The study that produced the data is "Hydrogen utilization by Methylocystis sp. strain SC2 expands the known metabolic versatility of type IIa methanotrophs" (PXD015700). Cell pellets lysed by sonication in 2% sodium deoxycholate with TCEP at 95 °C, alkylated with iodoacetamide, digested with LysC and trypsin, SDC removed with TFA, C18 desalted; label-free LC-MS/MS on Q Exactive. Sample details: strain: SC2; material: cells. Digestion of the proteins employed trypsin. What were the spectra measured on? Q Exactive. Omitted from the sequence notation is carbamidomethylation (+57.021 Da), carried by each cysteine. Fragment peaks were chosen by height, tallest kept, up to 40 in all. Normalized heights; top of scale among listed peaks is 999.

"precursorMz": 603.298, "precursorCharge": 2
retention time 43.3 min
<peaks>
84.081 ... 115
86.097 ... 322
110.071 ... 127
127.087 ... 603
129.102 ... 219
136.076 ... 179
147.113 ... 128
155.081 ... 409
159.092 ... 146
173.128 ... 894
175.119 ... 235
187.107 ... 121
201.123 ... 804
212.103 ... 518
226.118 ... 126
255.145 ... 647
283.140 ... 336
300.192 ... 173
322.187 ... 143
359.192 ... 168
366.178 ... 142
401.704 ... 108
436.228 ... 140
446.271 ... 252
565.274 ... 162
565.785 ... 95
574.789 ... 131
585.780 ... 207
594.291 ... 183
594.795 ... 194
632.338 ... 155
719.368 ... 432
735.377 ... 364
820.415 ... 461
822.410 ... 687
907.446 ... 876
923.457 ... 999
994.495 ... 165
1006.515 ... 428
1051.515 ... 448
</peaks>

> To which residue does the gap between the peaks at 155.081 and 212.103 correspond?
The residue matching the gap of 57.022 is glycine (G), residue mass 57.021.

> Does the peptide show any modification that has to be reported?
None to report.

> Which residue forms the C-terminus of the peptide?
Arginine, symbol R.

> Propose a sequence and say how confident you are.
GPGATSGIENFR, secure, 99%

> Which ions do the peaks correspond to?
923.457  y8
822.410  y7
255.145  a4
127.087  a2
212.103  b3
1051.515  y10
155.081  b2
735.377  y6
283.140  b4
86.097  imm L/I
175.119  y1
594.795  prec-H2O++ iso1
594.291  prec-H2O++
359.192  y6-H2O++
994.495  y9
565.274  y4
322.187  y2
366.178  b5-H2O
436.228  y3
574.789  y11++
226.118  internal PGA
565.785  y11-H2O++
Likely interfering peptide: SIVSTSADGLTR, 2+, precursor 603.82. Ions: b2 201.123, b3 300.192, y4 446.271, y6 632.338, y7 719.368, y8 820.415, y9 907.446, y10 1006.515